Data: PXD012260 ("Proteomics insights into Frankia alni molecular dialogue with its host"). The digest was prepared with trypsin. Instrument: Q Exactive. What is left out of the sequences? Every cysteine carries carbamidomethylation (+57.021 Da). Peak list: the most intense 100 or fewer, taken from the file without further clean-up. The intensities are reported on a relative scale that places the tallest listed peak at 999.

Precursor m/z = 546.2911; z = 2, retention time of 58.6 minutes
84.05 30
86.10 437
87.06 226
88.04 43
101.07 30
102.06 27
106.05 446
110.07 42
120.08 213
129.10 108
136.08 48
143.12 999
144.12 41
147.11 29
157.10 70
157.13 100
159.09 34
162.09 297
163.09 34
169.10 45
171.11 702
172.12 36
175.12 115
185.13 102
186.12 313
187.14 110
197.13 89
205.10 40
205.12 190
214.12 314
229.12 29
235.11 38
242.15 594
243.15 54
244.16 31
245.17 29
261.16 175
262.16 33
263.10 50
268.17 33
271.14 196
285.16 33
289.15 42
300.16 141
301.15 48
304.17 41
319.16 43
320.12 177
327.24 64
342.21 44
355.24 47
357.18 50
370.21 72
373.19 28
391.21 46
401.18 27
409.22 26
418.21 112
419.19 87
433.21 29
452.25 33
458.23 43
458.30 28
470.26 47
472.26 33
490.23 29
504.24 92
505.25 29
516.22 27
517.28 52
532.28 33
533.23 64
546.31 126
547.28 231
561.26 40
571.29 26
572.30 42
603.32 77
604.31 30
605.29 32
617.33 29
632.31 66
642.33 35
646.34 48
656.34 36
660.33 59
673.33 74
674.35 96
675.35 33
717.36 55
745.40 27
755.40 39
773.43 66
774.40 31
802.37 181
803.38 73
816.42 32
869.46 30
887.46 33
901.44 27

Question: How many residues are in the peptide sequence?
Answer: Length: 11 residues.

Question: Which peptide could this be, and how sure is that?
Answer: GIALDFGVNVS
Estimated probability: 0.99

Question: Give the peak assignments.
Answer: 143.12: a2, 171.11: b2, 242.15: b3, 106.05: y1, 86.10: immonium L/I, 214.12: internal VN, 186.12: internal VN-CO, 87.06: immonium N, 120.08: immonium F, 271.14: internal GVN, 205.12: y2, 320.12: internal DFG, 300.16: internal ALD, 418.21: internal FGVN, 129.10: internal GV-CO, 185.13: internal IA, 157.13: internal IA-CO, 674.35: b7, 370.21: internal GVNV, 157.10: internal GV, 773.43: b8, 327.24: a4, 243.15: b3 isotope, 263.10: internal DF, 301.15: y3-H2O, 355.24: b4, 470.26: b5, 458.23: y5-NH3, 88.04: y1-H2O, 319.16: y3, 304.17: internal FGV, 144.12: a2 isotope, 205.10: internal FG, 755.40: b8-H2O, 172.12: b2 isotope, 656.34: b7-H2O, 675.35: b7 isotope, 887.46: b9, 452.25: b5-H2O, 605.29: y6-NH3, 604.31: y6-H2O, 869.46: b9-H2O, 433.21: internal LDFG, 617.33: b6, 229.12: internal LD

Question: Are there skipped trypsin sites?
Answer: No.

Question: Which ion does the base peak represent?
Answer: m/z 143.12: a2, the first 2 residues (GI), charge 1+, minus CO.

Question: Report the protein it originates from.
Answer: Tellurium resistance protein (FRAAL5064, Q0RFN7), residues 186 to 196.

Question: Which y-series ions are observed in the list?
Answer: y1, y2 and y3.